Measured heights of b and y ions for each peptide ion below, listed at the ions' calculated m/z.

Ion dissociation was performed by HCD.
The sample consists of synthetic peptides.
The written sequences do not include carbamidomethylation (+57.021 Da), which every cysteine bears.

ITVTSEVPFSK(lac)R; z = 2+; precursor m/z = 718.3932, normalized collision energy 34
175.119 140 y1
215.139 181 b2
314.207 14 b3
375.235 81 y2
403.232 7 y6(2+)
415.255 41 b4
462.267 25 y3
609.336 32 y4
631.330 24 b6
631.337 24 b11(2+)
706.388 999 y5
805.457 298 y6
934.499 178 y7
1021.531 393 y8
1122.579 522 y9
1221.647 230 y10
1322.695 63 y11

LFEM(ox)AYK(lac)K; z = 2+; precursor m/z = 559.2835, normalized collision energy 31
147.113 456 y1
261.160 616 b2
291.168 19 y4(2+)
347.229 542 y2
364.686 25 y5(2+)
390.202 134 b3
429.207 133 y6(2+)
486.231 12 b7(2+)
502.742 162 y7(2+)
510.292 326 y3
581.329 652 y4
608.275 63 b5
728.365 613 y5
771.338 30 b6
857.407 999 y6
971.454 24 b7
1004.476 397 y7

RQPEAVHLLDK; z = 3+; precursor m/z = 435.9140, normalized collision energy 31
147.113 712 y1
191.614 95 b3(2+)
256.135 110 b4(2+)
262.140 419 y2
285.167 414 b2
291.653 65 b5(2+)
313.187 678 y5(2+)
341.188 53 b6(2+)
362.721 36 y6(2+)
375.224 289 y3
398.240 69 y7(2+)
409.717 845 b7(2+)
462.761 15 y8(2+)
466.259 367 b8(2+)
488.308 470 y4
511.262 483 b4
522.801 57 b9(2+)
575.317 24 y10(2+)
580.315 386 b10(2+)
582.299 773 b5
625.367 605 y5
681.368 999 b6
724.435 94 y6
795.472 48 y7
818.427 78 b7

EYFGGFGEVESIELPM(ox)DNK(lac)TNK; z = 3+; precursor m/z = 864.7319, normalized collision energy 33
147.113 51 y1
181.605 73 y3(2+)
261.156 77 y2
293.113 127 b2
362.203 69 y3
440.182 23 b3
469.716 16 y7(2+)
497.203 15 b4
518.242 659 y8(2+)
554.225 26 b5
562.320 68 y4
574.784 75 y9(2+)
676.362 149 y5
701.293 59 b6
758.314 68 b7
791.389 177 y6
887.357 144 b8
938.425 97 y7
986.425 73 b9
1035.478 999 y8
1115.468 53 b10
1148.562 148 y9
1150.541 27 y20(2+)
1202.500 72 b11
1277.604 107 y10
1315.584 11 b12
1390.688 8 y11
1444.627 27 b13
1477.720 29 y12
1606.763 9 y13

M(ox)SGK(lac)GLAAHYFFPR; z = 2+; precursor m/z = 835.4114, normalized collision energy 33
175.119 289 y1
235.075 356 b2
272.172 416 y2
292.096 95 b3
419.240 268 y3
492.212 85 b4
504.756 56 y8(2+)
549.234 56 b5
566.309 282 y4
589.809 72 y10(2+)
689.867 73 y11(2+)
718.378 173 y12(2+)
729.372 403 y5
761.894 116 y13(2+)
866.431 626 y6
937.468 669 y7
941.451 62 b9
1008.505 850 y8
1104.514 37 b10
1121.589 238 y9
1178.611 999 y10
1251.583 40 b11
1378.727 137 y11
1398.651 38 b12
1435.748 231 y12
1522.780 60 y13

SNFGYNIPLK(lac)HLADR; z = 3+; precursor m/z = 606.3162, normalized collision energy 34
175.119 121 y1
181.095 8 y3(2+)
202.082 380 b2
290.146 14 y2
306.167 20 y5(2+)
349.151 29 b3
361.183 67 y3
406.172 17 b4
406.225 45 y6(2+)
462.767 34 y7(2+)
474.267 87 y4
511.293 546 y8(2+)
567.835 69 y9(2+)
611.326 217 y5
624.857 18 y10(2+)
706.388 15 y11(2+)
734.899 39 y12(2+)
808.433 12 y13(2+)
811.442 143 y6
924.526 88 y7
1021.579 999 y8
1134.663 46 y9
1248.706 18 y10